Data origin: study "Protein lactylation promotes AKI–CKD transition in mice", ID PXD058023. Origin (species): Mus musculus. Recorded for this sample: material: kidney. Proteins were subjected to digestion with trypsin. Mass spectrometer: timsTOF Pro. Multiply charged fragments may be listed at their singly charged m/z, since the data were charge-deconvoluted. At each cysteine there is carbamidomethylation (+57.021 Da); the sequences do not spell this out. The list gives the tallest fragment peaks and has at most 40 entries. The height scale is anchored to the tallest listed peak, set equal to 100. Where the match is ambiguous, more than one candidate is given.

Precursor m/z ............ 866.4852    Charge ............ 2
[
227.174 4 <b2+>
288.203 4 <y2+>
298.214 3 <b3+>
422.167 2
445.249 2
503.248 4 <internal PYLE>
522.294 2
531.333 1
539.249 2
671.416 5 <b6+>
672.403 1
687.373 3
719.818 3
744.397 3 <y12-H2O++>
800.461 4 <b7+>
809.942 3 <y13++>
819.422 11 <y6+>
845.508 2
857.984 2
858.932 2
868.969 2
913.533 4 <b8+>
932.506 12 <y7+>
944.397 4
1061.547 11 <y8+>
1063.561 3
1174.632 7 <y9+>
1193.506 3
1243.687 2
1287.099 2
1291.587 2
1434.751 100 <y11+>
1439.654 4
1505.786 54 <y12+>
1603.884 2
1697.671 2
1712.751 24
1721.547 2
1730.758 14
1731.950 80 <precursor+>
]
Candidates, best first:
1. ILAPYLEIK(hib)DSDIR (strong, 85%)
Formula: C79H130N18O25; Calculated mass: 1730.9455 Da; Error: +6.0 ppm; Share of listed intensity explained: 78%; Bonds covered: 8 of 13; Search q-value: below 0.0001; Precursor neutral mass: 1730.956 Da